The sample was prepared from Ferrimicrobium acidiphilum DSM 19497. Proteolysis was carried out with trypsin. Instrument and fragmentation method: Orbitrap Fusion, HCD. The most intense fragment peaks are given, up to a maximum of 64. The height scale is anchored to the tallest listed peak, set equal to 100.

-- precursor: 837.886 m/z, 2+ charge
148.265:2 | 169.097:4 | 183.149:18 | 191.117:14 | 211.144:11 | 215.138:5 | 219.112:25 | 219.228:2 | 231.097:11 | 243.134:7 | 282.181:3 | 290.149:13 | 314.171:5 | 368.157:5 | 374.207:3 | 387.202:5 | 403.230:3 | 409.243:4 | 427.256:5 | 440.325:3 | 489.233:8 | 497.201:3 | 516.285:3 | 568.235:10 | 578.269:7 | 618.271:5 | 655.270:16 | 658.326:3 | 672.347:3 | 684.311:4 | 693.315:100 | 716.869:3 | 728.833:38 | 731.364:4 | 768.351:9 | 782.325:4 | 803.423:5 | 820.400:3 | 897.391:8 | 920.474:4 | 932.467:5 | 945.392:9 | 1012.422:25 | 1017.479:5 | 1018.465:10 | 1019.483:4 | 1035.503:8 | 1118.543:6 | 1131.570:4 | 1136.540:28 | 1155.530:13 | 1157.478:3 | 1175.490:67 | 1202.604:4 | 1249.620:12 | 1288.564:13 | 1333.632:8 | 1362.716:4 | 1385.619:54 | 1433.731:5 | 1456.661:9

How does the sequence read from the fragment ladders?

The precursor ion at m/z 837.886 carries charge 2+, so its neutral mass is 1673.757 Da.

y ladder, starting at 19.018 for water plus a proton, read from the C-terminus:
y2 231.097: +212.079 = a gap consistent with D + P
y3 368.157: +137.060 = H
y4 497.201: +129.044 = E
y5 568.235: +71.034 = A
y6 655.270: +87.035 = S
y7 768.351: +113.081 = L/I
y8 897.391: +129.040 = E
y9 1012.422: +115.031 = D
y10 1175.490: +163.068 = Y
y11 1288.564: +113.074 = L/I
y12 1385.619: +97.055 = P
y13 1456.661: +71.042 = A
Step from the final y ion to the whole peptide (MH+): 218.10 = a gap consistent with A + F

b-ion ladder, read starting at the N-terminus, from a single proton (1.007):
b2 219.112: +218.105 = a gap consistent with A + F
b3 290.149: +71.037 = A
b4 387.202: +97.053 = P

So far the sequence reads [gap 218.105]APLYDELSAEH[gap 212.079], with masses in place of the unread parts. L is written for L/I.

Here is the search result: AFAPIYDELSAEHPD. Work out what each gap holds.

Gap 218.105 -> AF (218.106)
Gap 212.079 -> PD (212.080)
Whole peptide: calculated 1673.757 Da, measured 1673.757.

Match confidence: almost certain
Peak identities: y12 2+ = 693.315, y10 = 1175.490, y12 = 1385.619, y13 2+ = 728.833, b2 = 219.112, y9 = 1012.422, PI-CO internal = 183.149, y6 = 655.270, a2 = 191.117, y11 = 1288.564, b3 = 290.149, y2 = 231.097, PI internal = 211.144, y5 = 568.235, y13 = 1456.661, y7 = 768.351, y8 = 897.391, PIYD internal = 489.233, EL internal = 243.134, EL-CO internal = 215.138, y3 = 368.157, b4 = 387.202, y12-H2O 2+ = 684.311, PIYDEL internal = 731.364, AP internal = 169.097, PIY internal = 374.207, y4 = 497.201, y10-H2O = 1157.478, API internal = 282.181